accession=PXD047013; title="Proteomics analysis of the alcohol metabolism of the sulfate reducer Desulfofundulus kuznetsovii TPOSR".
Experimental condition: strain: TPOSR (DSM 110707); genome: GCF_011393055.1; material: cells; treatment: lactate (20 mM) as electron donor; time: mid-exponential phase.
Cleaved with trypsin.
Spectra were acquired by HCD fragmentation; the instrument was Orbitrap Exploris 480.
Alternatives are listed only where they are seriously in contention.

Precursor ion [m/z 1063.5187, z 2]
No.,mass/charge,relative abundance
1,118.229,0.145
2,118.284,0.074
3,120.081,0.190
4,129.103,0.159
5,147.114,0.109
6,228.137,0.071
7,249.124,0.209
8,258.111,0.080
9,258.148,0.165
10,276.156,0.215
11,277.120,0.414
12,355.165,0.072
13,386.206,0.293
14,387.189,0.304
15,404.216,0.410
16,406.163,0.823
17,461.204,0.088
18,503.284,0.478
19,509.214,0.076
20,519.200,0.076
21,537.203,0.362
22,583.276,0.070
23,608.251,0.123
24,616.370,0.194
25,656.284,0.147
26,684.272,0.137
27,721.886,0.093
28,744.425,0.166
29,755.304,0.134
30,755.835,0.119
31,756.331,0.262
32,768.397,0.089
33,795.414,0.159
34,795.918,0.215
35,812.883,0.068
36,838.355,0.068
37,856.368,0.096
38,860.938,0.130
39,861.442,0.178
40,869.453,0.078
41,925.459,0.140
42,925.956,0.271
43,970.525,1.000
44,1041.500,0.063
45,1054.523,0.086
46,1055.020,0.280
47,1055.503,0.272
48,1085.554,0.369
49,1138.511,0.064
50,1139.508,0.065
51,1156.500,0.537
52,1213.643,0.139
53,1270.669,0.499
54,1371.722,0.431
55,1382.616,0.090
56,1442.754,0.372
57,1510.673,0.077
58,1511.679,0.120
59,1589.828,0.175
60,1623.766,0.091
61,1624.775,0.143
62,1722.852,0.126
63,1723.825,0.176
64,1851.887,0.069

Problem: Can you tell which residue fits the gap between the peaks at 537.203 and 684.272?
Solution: Gap of 147.069 observed, consistent with residue mass 147.068 for phenylalanine (F).

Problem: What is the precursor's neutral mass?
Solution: By the relation M = (m/z − 1.00728) × 2, M is 2125.023 Da.

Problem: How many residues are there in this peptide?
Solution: Residue count: 18.

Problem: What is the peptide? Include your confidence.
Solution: FEEMFATGKDPEQIVQEK
Assignment confidence: 0.99
Other possibilities: -

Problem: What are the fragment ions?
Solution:
120.081: Imm-F
129.103: y1-H2O
147.114: y1
228.137: internal-VQ
249.124: a2
258.111: internal-EQ
258.148: y2-H2O
276.156: y2
277.120: b2
355.165: internal-PEQ
386.206: y3-H2O
387.189: y3-NH3
404.216: y3
406.163: b3
503.284: y4
519.200: b4-H2O
537.203: b4
616.370: y5
684.272: b5
721.886: y13++
744.425: y6
755.304: b6
755.835: b13++
795.414: y14++
795.918: y14++ isotope
838.355: b7-H2O
856.368: b7
860.938: y15++
861.442: y15++ isotope
925.459: y16++
925.956: y16++ isotope
970.525: y8
1085.554: y9
1156.500: b10
1213.643: y10
1270.669: y11
1371.722: y12
1382.616: b12
1442.754: y13
1510.673: b13
1511.679: b13 isotope
1589.828: y14

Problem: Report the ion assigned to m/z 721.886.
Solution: For m/z 721.886, the assignment is y13++: the last 13 residues (ATGKDPEQIVQEK), charge 2+.

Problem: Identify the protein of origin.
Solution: Aspartyl/glutamyl-tRNA(Asn/Gln) amidotransferase subunit B (gatB, A0A6N7IR52, Desulfofundulus thermobenzoicus), residues 397 to 414; the same sequence is also encoded elsewhere (other genes: 1).

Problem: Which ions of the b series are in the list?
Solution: b2, b3, b4, b5, b6, b7, b10, b12 and b13.